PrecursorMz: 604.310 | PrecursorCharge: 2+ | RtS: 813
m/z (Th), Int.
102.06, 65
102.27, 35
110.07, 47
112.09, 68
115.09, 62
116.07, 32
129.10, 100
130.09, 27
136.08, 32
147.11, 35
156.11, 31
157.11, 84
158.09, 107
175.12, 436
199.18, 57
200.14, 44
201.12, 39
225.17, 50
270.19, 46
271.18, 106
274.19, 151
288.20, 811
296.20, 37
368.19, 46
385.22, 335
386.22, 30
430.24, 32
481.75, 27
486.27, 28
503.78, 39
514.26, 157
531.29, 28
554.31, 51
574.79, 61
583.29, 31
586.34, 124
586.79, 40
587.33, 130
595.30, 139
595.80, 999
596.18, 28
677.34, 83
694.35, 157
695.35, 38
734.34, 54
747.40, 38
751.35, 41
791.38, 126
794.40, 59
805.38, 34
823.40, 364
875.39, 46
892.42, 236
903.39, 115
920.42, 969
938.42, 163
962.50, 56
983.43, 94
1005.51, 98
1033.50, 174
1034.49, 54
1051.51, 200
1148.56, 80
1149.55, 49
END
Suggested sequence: RLDEYGGELR - 99%
Molecular formula: C51H82N16O18
Calculated monoisotopic mass: 1206.5993 Da
Backbone bonds with an ion: 9 of 9
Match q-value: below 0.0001
Precursor neutral mass: 1206.605 Da
Residues the ladder does not order: none
What each peak is: 175.12 y1+, 288.20 y2+, 531.29 y5+, 694.35 y6+, 823.40 y7+, 938.42 y8+, 1051.51 y9+, 270.19 b2+, 385.22 b3+, 514.26 b4+, 734.34 b6+, 791.38 b7+, 920.42 b8+, 1033.50 b9+, 157.11 y1-H2O+, 158.09 y1-NH3+, 271.18 y2-NH3+, 805.38 y7-H2O+, 1034.49 y9-NH3+, 368.19 b3-NH3+, 903.39 b8-NH3+, 486.27 a4+, 892.42 a8+, 595.30 p-H2O++, 595.80 p-NH3++, 102.06 imm. E, 112.09 imm. R-NH3, 136.08 imm. Y

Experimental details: organism=Acididesulfobacillus acetoxydans. Conditions of this sample: strain: DSM 29876; material: cells; medium: anoxic basal medium with glycerol and yeast extract; time: mid-exponential phase; treatment: nitrate as electron acceptor (20 mM nitrate). The peptides come from proteins digested with trypsin. The peptide ions were fragmented by HCD; the mass spectrometer was Orbitrap Exploris 480.